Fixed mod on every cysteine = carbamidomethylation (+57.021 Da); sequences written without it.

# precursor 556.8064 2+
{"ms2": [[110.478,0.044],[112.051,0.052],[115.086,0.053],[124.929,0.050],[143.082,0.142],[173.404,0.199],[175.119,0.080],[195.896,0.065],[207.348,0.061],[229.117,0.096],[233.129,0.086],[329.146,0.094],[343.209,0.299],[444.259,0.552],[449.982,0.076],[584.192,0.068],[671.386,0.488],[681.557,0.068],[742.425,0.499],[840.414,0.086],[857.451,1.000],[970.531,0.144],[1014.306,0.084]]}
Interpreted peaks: y(1) +R = 175.119 | y(3) +PA = 343.209 | y(4) +T = 444.259 | y(6) +NI = 671.386 | y(7) +A = 742.425 | y(8) +D = 857.451 | y(9) +I = 970.531 | b(2) +AA = 143.082 | a(2) = 115.086 | int ID = 229.117
Possible sequences:
1) AAIDANITPAR [almost certain, 99%]
Error: -0.3 ppm
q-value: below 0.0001
Protein: Aspartyl/glutamyl-tRNA(Asn/Gln) amidotransferase subunit B (gatB, A0A0D8FYL8)
Location: 343-353
Protein's organism: Ferrimicrobium acidiphilum
Precursor neutral mass: 1111.598 Da
Order taken from the database: N6-I7, P9-A10

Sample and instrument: The analysed material came from Ferrimicrobium acidiphilum DSM 19497. The proteins had been digested by trypsin. MS2 spectra: HCD, acquired on Orbitrap Fusion.